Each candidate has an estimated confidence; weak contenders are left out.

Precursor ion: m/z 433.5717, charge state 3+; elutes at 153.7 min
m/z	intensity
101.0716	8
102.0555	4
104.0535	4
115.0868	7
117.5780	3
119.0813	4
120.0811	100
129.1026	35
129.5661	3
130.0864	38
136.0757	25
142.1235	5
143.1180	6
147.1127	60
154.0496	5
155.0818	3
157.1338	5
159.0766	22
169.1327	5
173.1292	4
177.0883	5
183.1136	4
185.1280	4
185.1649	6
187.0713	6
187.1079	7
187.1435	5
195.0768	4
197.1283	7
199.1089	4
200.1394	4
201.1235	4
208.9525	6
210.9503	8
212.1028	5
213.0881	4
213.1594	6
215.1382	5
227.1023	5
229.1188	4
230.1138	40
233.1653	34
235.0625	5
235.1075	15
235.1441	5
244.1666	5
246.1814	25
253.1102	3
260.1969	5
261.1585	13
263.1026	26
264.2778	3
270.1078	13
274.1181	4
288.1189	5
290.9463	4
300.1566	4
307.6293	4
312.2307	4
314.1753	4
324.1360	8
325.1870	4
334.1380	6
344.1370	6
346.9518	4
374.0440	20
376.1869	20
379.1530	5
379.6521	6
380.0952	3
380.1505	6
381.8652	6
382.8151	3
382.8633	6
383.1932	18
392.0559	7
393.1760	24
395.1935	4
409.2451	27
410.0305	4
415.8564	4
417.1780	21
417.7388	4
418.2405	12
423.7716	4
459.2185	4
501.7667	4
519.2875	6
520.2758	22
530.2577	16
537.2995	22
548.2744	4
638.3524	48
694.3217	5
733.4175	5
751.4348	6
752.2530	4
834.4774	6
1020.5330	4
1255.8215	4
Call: LFDATLTQYVK (prob. 0.99)
Modifications: none | Matched intensity: 66% | Stretches of unproven order: L1-F2, A4-T5
Peaks accounted for: immonium Q = 101.0716; immonium F = 120.0811; y1-H2O = 129.1026; y1-NH3 = 130.0864; immonium Y = 136.0757; y1 = 147.1127; internal-DA-CO = 159.0766; internal-DA = 187.0713; internal-TL-CO = 187.1435; internal-TL-H2O = 197.1283; internal-TQ-H2O = 212.1028; internal-TL = 215.1382; internal-TQ = 230.1138; a2 = 233.1653; internal-FD-CO = 235.1075; y2 = 246.1814; b2 = 261.1585; internal-FD = 263.1026; internal-DAT-H2O = 270.1078; internal-DAT = 288.1189; internal-FDA = 334.1380; b3 = 376.1869; internal-TQY = 393.1760; y3 = 409.2451; y7-H2O^2 = 417.7388; y4-NH3 = 520.2758; b5-H2O = 530.2577; y4 = 537.2995; b5 = 548.2744; y5 = 638.3524; y6-H2O = 733.4175; y6 = 751.4348; y7-H2O = 834.4774; y9-H2O = 1020.5330

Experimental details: Organism of origin: Homo sapiens. Conditions of this sample: material: colorectal tissue, microdissected cells (FFPE); clinical group: adenoma. The protease here was trypsin. Frag. method: HCD.